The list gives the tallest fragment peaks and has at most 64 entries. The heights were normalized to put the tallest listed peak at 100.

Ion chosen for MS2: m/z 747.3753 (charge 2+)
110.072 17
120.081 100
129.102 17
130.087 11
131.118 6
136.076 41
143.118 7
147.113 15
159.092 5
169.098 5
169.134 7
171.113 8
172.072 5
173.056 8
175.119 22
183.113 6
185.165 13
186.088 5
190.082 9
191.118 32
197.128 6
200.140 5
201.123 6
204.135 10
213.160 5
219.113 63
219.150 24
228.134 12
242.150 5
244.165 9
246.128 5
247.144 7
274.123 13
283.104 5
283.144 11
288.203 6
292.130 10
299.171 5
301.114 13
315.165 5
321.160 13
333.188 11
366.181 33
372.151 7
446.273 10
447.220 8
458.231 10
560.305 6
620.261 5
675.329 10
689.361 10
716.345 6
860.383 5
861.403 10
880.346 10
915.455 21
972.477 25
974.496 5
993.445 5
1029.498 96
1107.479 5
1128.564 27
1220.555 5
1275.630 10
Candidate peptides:
#1 AFFVGGPENELGTR | 99%
Backbone bonds with an ion: 9 of 13 | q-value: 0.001 | Source protein: Fumarylacetoacetase (fah-1, Q94272) | Location: 204-217 | Protein's organism: Caenorhabditis elegans | Observed mass: 1492.736 Da | Order not fixed by the main ion series: A1-F2, P7-E8, N9-E10, G12-T13
Peak assignments:
Imm-F 120.081
int. LG-CO 143.118
int. LG 171.113
y1 175.119
a2 191.118
b2 219.113
int. FV-CO 219.150
int. FV 247.144
y3 333.188
b3 366.181
y4 446.273
y8++ 458.231
y6 689.361
y8 915.455
y9 972.477
y10 1029.498
y11 1128.564
y12 1275.630

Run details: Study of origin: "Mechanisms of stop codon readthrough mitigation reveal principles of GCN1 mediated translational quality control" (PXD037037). Species in the dataset: Caenorhabditis elegans and Homo sapiens. Digestion enzyme: trypsin. Fragmentation by HCD; spectra measured on Q Exactive HF.